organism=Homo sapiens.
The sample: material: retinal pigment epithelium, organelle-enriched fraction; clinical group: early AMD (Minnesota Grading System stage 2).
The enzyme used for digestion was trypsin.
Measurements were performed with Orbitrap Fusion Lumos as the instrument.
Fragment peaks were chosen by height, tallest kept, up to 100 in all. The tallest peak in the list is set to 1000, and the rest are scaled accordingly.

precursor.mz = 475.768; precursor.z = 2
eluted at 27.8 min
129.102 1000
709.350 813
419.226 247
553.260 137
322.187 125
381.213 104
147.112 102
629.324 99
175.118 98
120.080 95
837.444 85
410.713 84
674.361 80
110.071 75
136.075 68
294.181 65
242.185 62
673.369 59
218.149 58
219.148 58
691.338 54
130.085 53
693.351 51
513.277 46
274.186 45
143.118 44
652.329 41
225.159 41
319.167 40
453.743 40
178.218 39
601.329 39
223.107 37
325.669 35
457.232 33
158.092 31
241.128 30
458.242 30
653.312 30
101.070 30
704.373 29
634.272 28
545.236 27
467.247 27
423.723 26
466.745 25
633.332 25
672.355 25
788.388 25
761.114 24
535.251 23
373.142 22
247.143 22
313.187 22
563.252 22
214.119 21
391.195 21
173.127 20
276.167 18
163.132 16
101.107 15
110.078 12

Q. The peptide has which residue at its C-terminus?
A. That is lysine (K).

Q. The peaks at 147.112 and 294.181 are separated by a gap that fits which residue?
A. The match is phenylalanine (F): gap 147.069, residue mass 147.068.

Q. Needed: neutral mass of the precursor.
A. Applying (m/z − 1.00728) × 2 yields 949.521 Da.

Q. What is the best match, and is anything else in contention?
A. LKGVGDSFK
Confidence: 99%

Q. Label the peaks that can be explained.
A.
101.107: immonium K
120.080: immonium F
129.102: y1-H2O+
130.085: y1-NH3+
147.112: y1+
214.119: internal GVG
219.148: b5-H2O++
225.159: b2-NH3+
242.185: b2+
294.181: y2+
381.213: y3+
410.713: y8-NH3++
419.226: y8++
535.251: y5-H2O+
553.260: y5+
652.329: y6+
691.338: y7-H2O+
709.350: y7+
837.444: y8+

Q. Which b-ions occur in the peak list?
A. b2.